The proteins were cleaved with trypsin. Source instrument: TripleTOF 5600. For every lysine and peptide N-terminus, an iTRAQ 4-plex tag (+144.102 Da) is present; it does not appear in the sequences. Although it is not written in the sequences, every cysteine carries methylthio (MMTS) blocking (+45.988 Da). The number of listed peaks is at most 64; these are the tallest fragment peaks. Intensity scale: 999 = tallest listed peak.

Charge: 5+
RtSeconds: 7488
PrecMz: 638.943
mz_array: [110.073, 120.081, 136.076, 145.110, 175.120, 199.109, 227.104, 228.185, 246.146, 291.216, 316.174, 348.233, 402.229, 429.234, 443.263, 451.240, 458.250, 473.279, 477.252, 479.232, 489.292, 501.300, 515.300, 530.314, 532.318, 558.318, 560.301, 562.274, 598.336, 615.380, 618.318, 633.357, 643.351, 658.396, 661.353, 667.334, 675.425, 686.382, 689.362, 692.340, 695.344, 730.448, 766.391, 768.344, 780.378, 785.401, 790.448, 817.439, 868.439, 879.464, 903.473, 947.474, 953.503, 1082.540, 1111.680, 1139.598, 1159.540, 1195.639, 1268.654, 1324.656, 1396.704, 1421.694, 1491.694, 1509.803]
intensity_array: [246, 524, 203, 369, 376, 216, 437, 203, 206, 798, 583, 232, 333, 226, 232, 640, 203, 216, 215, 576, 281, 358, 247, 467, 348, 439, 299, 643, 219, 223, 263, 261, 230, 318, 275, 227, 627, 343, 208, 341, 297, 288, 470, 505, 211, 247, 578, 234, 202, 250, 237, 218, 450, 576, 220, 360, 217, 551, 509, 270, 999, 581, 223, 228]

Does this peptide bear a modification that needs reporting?
No reportable modification.

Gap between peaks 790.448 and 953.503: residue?
The interval measures 163.055 and matches tyrosine (Y), residue mass 163.063.

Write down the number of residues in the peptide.
23 residues.

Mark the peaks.
120.081 [imm(F)], 136.076 [imm(Y)], 145.110 [whole tag], 175.120 [y1], 199.109 [internal PE-CO], 227.104 [internal PE], 316.174 [b2], 451.240 [a3], 479.232 [b3], 562.274 [b4-H2O], 598.336 [y8(2+)], 658.396 [y4-NH3], 675.425 [y4], 768.344 [b6], 790.448 [y5], 953.503 [y6], 1082.540 [y7], 1139.598 [b8], 1195.639 [y8], 1268.654 [b9], 1396.704 [b10], 1509.803 [b11]

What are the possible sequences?
GNYTMGVKEQIIFPEIEYDKIDR, probability 99%